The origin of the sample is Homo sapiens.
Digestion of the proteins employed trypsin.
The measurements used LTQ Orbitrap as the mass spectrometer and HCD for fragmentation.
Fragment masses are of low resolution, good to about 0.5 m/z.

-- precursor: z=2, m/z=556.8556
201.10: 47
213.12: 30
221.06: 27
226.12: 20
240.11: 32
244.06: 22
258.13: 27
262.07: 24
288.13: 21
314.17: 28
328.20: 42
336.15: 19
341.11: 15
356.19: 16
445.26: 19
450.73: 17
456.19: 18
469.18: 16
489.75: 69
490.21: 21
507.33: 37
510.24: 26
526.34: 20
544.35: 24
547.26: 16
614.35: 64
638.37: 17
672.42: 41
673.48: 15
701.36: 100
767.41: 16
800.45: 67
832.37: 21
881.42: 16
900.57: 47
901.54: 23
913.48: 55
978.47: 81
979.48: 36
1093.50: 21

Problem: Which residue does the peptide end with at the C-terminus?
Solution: K = lysine.

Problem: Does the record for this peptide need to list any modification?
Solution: None to report.

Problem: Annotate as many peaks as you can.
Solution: 445.26 [y5+]; 544.35 [y6+]; 672.42 [y7+]; 900.57 [y9+]; 450.73 [y9++]; 507.33 [y10++]; 213.12 [b2+]; 328.20 [b3+]; 767.41 [b7+]; 201.10 [y2-NH3+]; 258.13 [y3-NH3+]; 526.34 [y6-H2O+]; 673.48 [y7+ iso1]; 901.54 [y9+ iso1]

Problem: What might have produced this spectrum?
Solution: VIDIKVVAGAK
ID confidence: secure
Could also be: -